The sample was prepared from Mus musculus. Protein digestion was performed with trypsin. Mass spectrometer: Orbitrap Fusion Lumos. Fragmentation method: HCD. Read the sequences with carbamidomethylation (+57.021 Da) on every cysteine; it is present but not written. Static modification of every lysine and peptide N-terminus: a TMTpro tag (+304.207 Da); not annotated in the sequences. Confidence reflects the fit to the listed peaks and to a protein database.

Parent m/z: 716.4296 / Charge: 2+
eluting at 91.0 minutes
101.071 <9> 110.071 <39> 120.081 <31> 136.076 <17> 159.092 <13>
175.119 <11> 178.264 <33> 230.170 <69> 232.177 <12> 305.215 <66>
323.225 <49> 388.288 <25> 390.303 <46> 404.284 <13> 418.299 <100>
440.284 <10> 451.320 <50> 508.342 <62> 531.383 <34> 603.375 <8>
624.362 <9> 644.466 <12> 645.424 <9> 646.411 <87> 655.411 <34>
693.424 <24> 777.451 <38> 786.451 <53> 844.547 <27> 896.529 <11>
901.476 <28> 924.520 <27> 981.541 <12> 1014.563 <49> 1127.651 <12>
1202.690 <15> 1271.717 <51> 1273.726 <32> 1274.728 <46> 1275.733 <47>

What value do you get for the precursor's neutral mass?
The m/z less the proton mass (1.00728), all multiplied by 2, is 1430.845 Da.

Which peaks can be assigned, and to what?
y1+ = 451.320; y2+ = 508.342; y3+ = 655.411; y4+ = 786.451; y5+ = 901.476; y6+ = 1014.563; b1+ = 418.299; b2+ = 531.383; b3+ = 646.411; b4+ = 777.451; b5+ = 924.520; b6+ = 981.541; a1+ = 390.303; a5+ = 896.529; imm. F = 120.081; tag ion = 305.215

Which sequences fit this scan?
ILDMFGK (confidence 98%)